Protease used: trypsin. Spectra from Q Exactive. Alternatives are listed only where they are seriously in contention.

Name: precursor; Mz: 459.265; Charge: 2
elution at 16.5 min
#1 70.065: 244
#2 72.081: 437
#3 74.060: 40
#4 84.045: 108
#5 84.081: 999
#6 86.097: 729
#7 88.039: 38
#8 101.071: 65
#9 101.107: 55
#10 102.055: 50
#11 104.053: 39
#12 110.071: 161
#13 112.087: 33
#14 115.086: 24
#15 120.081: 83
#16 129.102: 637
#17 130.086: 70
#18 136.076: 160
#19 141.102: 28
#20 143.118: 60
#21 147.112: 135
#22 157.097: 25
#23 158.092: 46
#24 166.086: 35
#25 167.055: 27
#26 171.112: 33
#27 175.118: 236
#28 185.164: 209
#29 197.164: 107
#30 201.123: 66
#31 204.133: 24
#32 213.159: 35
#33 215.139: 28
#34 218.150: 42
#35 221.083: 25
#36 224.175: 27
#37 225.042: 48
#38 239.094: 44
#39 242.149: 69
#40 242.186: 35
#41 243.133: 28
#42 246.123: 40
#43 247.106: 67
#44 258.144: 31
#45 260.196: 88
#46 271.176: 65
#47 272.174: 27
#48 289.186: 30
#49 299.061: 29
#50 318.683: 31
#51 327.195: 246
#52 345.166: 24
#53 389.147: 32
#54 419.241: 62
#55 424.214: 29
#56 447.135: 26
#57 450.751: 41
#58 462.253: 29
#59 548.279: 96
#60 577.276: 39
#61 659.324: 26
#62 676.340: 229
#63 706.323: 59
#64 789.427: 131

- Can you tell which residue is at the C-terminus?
  Arginine [R].

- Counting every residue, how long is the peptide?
  7 residues.

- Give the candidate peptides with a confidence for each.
  KLQEMLR, 0.99

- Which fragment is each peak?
  84.045 = imm(E-H2O), 84.081 = imm(K-NH3), 86.097 = imm(L/I), 101.071 = imm(Q), 101.107 = a1, 102.055 = imm(E), 104.053 = imm(M), 112.087 = imm(R-NH3), 158.092 = y1-NH3, 175.118 = y1, 224.175 = b2-H2O, 242.186 = b2, 271.176 = y2-NH3, 389.147 = internal-QEM, 419.241 = y3, 450.751 = precursor-NH3++, 548.279 = y4, 659.324 = y5-NH3, 676.340 = y5, 789.427 = y6

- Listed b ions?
  b2.

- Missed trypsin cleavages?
  The count is 1, after K1.

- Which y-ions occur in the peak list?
  y1, y3, y4, y5 and y6.